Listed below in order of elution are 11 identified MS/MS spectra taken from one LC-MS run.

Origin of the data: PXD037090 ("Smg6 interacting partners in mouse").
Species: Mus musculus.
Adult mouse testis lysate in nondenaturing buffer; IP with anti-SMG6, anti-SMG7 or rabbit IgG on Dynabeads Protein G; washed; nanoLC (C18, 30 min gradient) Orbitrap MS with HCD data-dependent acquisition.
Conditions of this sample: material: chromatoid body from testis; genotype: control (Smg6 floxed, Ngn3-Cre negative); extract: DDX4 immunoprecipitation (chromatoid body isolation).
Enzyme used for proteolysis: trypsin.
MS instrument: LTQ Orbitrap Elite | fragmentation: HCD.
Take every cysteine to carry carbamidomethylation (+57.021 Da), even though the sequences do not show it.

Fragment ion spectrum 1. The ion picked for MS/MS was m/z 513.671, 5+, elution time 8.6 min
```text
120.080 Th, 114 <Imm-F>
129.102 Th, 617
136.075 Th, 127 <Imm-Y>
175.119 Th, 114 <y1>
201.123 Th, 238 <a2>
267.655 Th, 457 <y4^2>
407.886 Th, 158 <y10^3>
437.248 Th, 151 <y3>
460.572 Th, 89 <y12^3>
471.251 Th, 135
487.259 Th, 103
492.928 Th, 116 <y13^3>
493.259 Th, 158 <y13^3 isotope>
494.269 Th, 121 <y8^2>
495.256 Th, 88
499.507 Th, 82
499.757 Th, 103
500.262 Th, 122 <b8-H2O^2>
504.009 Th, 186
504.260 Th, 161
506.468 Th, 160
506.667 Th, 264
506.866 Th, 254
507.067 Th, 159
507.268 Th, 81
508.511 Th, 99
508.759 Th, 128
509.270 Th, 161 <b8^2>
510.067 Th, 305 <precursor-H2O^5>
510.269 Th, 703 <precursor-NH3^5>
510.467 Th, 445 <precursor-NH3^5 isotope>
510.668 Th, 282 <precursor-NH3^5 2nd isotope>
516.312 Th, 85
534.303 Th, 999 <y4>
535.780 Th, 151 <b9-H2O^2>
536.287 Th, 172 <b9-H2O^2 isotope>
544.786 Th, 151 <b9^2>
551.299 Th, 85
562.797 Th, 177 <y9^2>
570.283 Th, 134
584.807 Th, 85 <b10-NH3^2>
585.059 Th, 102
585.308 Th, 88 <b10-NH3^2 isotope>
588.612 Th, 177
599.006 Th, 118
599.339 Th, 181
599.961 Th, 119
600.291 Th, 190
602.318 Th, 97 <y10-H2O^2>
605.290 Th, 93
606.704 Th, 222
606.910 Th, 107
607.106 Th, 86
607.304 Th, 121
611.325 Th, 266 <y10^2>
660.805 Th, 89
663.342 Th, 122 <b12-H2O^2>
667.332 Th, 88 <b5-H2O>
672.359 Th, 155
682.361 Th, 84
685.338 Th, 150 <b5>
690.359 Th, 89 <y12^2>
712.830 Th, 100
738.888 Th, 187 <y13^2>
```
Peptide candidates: {"EVYRHFGKAPGTPHSHTKPYVR": "90%"}
Elemental formula: C117H174N36O30
Cleavages seen: 10 of 21
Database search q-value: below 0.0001
Source protein: Large ribosomal subunit protein eL18 (Rpl18, P35980)
Organism: Mus musculus

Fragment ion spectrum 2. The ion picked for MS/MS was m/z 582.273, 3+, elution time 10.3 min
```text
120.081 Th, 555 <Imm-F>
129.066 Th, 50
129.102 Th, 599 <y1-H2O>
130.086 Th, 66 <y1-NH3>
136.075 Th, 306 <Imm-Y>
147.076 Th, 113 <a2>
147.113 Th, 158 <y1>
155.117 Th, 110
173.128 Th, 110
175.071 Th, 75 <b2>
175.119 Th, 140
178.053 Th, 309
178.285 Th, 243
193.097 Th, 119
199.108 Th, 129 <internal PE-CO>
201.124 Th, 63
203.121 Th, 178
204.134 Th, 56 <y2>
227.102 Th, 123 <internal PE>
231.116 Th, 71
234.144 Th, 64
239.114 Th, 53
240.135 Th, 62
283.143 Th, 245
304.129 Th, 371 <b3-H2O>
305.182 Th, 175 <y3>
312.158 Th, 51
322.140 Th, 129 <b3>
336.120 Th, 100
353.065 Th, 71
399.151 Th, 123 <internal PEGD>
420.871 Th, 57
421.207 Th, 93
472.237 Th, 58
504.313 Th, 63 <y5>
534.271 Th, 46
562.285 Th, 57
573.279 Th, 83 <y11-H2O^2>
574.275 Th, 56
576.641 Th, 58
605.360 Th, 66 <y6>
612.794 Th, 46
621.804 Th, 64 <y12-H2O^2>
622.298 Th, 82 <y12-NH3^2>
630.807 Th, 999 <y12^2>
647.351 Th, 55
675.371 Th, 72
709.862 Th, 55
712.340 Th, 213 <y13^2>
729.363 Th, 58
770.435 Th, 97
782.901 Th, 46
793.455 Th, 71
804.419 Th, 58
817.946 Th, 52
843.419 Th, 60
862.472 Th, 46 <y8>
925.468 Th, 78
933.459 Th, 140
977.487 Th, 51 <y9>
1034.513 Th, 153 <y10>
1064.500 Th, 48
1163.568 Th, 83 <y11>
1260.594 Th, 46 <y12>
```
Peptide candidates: {"SSFYPEGDQETAKTGK": "99%"}
Elemental formula: C75H113N19O29
Cleavages seen: 12 of 15
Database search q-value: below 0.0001
Source protein: Bcl-2-associated transcription factor 1 (Bclaf1, Q8K019)
Organism: Mus musculus

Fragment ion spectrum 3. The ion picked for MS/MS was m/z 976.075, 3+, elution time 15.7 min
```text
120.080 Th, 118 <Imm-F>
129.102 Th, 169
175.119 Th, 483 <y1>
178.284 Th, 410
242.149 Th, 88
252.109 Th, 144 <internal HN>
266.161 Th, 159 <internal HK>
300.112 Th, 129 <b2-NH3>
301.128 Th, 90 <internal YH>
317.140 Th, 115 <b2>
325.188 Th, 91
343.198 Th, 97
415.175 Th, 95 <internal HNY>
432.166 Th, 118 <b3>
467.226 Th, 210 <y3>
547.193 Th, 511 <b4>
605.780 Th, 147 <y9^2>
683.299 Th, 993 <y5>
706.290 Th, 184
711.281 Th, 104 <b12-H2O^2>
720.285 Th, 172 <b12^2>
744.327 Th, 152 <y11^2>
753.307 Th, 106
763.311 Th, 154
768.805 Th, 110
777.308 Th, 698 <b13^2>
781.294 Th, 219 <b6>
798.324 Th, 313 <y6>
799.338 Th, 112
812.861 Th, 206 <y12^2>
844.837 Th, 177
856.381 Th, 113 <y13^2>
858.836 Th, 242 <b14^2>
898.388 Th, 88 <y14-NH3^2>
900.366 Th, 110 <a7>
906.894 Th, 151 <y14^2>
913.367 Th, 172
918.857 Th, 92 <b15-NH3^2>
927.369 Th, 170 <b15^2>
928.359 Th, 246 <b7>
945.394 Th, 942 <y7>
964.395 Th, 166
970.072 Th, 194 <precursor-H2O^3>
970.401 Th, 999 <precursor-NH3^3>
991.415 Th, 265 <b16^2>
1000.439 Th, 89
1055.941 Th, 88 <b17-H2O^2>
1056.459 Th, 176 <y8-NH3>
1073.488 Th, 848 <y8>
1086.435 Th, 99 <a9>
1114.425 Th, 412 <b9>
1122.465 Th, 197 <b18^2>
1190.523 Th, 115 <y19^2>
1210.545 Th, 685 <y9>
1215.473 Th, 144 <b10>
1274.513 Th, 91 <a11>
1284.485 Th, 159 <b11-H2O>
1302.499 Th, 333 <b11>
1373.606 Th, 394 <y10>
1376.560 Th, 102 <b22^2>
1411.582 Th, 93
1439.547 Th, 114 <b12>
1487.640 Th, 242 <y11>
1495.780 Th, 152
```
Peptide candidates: {"CRDDSFFGETSHNYHKFDSEYER": "99%"}
Elemental formula: C126H172N36O44S
Cleavages seen: 17 of 22
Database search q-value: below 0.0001

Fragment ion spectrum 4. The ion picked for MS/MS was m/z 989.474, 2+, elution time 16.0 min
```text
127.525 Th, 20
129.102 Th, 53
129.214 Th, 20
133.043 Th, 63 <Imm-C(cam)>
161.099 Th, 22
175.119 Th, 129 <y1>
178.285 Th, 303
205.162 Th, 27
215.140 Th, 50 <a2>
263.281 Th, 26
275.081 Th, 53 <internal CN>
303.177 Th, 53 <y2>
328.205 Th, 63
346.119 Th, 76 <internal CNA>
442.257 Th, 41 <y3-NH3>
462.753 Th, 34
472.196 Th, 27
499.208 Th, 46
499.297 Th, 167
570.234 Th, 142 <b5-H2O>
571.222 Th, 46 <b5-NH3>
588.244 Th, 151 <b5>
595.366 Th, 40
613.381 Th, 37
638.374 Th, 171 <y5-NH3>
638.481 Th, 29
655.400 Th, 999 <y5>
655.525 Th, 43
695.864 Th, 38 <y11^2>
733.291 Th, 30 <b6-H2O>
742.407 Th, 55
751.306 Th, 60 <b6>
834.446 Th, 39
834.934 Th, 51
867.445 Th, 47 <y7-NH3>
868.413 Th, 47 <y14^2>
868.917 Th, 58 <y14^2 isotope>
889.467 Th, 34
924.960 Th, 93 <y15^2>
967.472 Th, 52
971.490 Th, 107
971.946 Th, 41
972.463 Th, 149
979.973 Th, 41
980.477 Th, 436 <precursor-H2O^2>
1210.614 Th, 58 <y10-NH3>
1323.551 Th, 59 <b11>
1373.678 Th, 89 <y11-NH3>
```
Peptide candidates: {"EICNAYTELNDPVRQR": "90%"}
Elemental formula: C82H132N26O29S
Cleavages seen: 7 of 15
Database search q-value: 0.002
Source protein: Lysine--tRNA ligase (Kars1, Q99MN1)
Organism: Mus musculus

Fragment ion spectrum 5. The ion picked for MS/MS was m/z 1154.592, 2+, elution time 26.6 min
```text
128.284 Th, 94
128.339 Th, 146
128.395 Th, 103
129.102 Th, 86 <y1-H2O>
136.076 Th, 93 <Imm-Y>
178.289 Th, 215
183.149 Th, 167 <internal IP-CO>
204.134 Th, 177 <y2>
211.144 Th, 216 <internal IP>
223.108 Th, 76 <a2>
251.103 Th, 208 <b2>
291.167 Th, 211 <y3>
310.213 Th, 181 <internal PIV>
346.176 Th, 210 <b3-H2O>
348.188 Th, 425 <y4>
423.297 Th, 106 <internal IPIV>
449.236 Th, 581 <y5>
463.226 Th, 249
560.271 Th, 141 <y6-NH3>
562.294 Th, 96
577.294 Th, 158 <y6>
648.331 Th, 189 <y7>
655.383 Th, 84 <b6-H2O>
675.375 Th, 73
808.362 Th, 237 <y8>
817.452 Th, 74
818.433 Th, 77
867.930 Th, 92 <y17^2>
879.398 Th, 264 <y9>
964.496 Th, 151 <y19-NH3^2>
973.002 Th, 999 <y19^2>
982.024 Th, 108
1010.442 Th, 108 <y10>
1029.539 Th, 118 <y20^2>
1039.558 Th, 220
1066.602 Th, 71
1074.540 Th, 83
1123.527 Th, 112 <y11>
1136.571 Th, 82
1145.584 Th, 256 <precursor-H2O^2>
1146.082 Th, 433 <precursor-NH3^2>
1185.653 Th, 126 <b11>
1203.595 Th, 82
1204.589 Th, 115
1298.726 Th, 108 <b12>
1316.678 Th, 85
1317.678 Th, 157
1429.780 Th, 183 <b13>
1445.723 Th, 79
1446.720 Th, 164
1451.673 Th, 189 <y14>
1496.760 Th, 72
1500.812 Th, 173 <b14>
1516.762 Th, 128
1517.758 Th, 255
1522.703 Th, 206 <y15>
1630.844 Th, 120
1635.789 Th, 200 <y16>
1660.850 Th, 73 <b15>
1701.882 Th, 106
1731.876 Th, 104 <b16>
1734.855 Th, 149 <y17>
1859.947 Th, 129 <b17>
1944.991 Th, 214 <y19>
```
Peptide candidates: {"YSIPIVLAGRDLMACAQTGSGK": "99%"}
Elemental formula: C99H166N28O31S2
Cleavages seen: 16 of 21
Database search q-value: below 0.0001
Source protein: ATP-dependent RNA helicase DDX4 (Ddx4, Q61496)
Organism: Mus musculus
Probable co-eluting peptide: YSNNGAALAELEEQAALVGSGSR, 2+, precursor 1154.06. Ions: y5 463.226, y6 562.294, y7 675.375, y9 817.452, y12 1203.595, y13 1316.678, y14 1445.723, y15 1516.762

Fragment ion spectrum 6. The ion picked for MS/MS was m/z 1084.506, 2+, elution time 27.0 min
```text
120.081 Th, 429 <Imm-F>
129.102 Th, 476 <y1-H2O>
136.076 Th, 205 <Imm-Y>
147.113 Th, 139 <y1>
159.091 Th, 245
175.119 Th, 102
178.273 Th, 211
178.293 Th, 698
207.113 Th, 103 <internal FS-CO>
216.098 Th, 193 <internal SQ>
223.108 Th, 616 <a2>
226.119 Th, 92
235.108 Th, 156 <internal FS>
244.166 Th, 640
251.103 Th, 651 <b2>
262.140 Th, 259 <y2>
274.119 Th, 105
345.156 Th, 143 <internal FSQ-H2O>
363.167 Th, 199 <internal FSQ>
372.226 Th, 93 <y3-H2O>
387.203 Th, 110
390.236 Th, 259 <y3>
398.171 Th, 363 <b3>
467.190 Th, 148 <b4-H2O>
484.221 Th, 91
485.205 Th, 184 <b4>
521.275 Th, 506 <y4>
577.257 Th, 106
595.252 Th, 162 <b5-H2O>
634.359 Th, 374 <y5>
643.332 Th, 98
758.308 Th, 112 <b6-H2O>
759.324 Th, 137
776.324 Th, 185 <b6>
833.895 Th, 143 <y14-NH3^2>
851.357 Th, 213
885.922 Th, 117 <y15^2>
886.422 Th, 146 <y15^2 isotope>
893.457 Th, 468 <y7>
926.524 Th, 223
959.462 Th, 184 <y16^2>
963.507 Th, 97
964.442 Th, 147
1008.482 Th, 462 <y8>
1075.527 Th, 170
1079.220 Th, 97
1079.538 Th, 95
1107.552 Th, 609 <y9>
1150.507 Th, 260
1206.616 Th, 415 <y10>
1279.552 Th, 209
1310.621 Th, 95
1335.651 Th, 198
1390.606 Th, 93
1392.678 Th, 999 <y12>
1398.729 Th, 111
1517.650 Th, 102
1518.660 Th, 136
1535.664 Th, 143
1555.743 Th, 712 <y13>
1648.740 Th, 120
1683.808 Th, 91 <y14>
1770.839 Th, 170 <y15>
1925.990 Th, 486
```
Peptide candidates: {"SYFSQYGEVVDCVIMKDK": "99%"}
Elemental formula: C96H146N22O31S2
Cleavages seen: 14 of 17
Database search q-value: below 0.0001
Source protein: DAZ-associated protein 1 (Dazap1, Q9JII5)
Organism: Mus musculus

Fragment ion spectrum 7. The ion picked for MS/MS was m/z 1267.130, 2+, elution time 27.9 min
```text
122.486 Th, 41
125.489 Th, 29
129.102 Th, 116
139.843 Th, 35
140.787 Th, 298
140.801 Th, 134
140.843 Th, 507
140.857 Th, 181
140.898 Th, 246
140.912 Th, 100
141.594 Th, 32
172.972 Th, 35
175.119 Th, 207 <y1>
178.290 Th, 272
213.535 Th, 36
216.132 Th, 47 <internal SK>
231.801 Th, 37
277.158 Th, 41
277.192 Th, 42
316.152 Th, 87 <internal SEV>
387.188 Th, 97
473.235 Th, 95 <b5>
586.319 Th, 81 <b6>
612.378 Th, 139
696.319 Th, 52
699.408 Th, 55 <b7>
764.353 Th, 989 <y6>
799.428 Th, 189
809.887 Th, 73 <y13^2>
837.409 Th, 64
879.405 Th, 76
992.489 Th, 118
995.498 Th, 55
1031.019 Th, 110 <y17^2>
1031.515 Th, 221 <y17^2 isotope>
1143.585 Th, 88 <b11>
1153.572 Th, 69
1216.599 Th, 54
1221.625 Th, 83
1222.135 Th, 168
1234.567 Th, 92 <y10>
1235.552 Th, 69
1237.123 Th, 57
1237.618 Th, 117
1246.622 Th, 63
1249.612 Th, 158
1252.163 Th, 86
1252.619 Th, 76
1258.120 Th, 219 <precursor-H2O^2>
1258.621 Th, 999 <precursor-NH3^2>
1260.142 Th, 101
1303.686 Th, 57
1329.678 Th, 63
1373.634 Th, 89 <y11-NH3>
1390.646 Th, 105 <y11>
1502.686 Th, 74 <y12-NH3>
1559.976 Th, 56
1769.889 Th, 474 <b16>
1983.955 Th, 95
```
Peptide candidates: {"GASKEILSEVERNLQDAMQVCR": "90%"}
Elemental formula: C103H177N33O37S2
Cleavages seen: 8 of 21
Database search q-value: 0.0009
Source protein: T-complex protein 1 subunit gamma (Cct3, P80318)
Organism: Mus musculus

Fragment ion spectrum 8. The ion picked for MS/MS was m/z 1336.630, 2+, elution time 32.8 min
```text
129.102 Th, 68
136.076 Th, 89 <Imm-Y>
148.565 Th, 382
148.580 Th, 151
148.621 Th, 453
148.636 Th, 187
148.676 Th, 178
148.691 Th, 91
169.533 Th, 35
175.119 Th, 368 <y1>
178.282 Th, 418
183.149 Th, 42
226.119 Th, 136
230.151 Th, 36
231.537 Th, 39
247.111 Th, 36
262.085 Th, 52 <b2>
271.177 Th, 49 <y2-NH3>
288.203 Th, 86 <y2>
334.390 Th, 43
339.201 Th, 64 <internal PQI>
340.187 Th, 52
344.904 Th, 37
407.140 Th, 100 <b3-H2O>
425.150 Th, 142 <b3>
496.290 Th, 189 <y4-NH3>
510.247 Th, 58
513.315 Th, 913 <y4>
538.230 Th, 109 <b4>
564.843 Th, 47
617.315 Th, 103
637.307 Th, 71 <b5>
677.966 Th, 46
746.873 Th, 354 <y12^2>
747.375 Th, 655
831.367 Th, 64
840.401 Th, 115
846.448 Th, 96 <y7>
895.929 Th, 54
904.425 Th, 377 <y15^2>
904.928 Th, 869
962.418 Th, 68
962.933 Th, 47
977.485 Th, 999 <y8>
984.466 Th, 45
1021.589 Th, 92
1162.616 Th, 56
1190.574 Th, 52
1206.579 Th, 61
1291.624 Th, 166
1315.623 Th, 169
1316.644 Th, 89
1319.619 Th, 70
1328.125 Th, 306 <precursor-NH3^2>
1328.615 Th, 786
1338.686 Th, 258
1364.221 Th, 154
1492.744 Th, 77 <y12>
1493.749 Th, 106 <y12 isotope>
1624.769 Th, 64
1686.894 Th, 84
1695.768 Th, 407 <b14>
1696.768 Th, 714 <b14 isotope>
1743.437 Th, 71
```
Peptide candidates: {"CTYLVLDEADRMLDMGFEPQIR": "99%"}
Elemental formula: C115H182N30O37S3
Cleavages seen: 11 of 21
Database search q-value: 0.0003
Source protein: Probable ATP-dependent RNA helicase DDX17 (Ddx17, Q501J6)
Organism: Mus musculus

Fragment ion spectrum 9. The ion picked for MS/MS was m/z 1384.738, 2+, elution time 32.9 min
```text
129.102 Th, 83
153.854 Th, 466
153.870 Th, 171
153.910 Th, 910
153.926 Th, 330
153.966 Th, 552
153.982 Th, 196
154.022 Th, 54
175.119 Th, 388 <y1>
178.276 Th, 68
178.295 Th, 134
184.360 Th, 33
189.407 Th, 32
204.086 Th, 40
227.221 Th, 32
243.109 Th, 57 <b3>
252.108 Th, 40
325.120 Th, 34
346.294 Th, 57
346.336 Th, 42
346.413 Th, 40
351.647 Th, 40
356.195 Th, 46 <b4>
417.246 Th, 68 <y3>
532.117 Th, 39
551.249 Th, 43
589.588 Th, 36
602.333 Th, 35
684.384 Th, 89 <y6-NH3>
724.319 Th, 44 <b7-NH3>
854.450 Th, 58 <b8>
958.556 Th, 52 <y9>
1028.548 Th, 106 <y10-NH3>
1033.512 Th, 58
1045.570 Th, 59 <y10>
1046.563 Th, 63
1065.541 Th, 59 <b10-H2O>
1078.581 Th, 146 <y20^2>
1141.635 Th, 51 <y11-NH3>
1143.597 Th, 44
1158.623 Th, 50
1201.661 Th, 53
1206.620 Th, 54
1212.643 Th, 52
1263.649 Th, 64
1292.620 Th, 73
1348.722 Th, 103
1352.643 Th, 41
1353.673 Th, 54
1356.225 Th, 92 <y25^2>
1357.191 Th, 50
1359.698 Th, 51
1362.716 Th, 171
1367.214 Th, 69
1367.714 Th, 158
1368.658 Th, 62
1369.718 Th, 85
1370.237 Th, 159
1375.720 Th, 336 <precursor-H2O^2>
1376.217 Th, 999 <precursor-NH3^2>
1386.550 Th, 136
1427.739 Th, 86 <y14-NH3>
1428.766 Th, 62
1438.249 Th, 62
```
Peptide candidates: {"GGQLQEQLTQQLSQALSSAVAGRLER": "90%"}
Elemental formula: C115H198N38O41
Cleavages seen: 9 of 25
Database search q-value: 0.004
Source protein: Enhancer of mRNA-decapping protein 4 (Edc4, Q3UJB9)
Organism: Mus musculus

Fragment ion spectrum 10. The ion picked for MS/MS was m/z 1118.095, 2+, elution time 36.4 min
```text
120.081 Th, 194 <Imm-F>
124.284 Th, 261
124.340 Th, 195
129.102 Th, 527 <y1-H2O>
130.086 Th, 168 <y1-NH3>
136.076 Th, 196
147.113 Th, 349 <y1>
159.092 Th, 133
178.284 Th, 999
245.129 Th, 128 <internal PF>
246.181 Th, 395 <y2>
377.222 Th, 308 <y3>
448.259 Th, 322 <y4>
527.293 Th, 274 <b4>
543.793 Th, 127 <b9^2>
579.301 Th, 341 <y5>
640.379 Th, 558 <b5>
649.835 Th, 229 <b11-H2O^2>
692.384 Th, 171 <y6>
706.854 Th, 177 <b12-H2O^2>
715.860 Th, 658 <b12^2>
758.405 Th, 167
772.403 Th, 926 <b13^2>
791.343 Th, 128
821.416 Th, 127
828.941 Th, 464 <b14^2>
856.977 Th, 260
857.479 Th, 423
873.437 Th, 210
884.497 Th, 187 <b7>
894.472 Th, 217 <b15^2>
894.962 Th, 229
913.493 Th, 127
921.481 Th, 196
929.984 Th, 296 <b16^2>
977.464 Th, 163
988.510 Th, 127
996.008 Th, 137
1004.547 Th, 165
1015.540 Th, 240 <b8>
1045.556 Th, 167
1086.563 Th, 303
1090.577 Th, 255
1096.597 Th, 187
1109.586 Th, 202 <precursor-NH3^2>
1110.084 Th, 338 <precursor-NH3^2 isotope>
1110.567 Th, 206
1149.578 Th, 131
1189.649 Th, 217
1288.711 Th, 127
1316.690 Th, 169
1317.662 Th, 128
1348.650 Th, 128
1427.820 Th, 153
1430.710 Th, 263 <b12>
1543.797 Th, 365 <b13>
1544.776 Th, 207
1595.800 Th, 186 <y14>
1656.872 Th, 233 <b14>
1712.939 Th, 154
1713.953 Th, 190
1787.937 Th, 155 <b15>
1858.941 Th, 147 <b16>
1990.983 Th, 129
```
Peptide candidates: {"IRQELPFMATENIIMAMVK": "90%"}
Elemental formula: C99H167N25O27S3
Cleavages seen: 12 of 18
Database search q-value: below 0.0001
Source protein: Adenylosuccinate lyase (Adsl, P54822)
Organism: Mus musculus

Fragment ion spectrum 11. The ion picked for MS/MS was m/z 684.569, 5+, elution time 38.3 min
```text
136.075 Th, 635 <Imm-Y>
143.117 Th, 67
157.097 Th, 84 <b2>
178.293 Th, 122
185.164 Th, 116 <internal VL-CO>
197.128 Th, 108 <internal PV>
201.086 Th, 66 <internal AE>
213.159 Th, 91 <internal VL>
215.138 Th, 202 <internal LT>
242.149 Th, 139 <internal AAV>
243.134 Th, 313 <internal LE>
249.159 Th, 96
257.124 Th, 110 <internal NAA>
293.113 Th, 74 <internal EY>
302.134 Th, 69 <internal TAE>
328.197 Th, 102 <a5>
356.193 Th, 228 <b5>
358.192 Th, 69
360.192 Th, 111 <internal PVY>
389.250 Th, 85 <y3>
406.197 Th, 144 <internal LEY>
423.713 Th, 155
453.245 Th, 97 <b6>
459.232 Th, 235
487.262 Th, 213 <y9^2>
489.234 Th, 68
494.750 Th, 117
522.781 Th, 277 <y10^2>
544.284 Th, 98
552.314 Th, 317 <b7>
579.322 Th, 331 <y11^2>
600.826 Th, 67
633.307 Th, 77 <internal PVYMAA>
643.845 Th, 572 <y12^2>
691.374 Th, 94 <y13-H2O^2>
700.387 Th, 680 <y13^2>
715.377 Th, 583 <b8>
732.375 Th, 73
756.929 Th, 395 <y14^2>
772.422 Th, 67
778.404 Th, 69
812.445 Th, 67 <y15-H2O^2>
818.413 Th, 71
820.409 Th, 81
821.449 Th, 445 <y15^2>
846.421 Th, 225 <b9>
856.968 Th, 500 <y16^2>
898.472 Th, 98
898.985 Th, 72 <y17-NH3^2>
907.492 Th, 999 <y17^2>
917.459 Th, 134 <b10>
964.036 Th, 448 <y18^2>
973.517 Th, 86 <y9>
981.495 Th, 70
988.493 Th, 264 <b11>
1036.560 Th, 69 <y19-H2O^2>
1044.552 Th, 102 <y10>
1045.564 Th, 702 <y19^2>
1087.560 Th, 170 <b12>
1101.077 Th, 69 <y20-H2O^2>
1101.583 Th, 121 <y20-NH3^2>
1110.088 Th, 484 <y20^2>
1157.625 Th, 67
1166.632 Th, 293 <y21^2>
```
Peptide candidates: {"VGAGAPVYMAAVLEYLTAEILELAGNAARDNKK": "99%"}
Elemental formula: C152H248N40O47S
Cleavages seen: 22 of 32
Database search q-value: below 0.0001